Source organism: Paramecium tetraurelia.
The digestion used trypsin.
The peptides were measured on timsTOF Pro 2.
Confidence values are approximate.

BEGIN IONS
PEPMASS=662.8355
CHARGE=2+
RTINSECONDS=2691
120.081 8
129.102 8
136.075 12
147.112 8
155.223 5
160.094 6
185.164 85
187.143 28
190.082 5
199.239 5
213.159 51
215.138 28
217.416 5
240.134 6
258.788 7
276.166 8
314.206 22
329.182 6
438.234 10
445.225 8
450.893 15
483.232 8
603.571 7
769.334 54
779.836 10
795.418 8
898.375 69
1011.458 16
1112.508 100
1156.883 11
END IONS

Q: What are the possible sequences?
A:
  IVTLESEDGSFK (confidence 0.99)

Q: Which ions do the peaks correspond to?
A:
ion	m/z
imm. F	120.081
y1-H2O	129.102
y1	147.112
a2	185.164
int. TL-CO	187.143
b2	213.159
int. TL	215.138
b3	314.206
y4	438.234
y7	769.334
y8	898.375
y9	1011.458
y10	1112.508

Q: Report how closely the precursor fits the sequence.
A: The m/z should be 662.8352 in theory, so the error is +0.5 ppm.

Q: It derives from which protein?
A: Uncharacterized protein (GSPATT00032353001, A0BUA4), residues 200 to 211; the same sequence is also encoded elsewhere (other genes: 2).

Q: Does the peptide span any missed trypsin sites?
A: None present.

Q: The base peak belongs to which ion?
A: Identity of m/z 1112.508: y10 - the last 10 residues (TLESEDGSFK), charge 1+.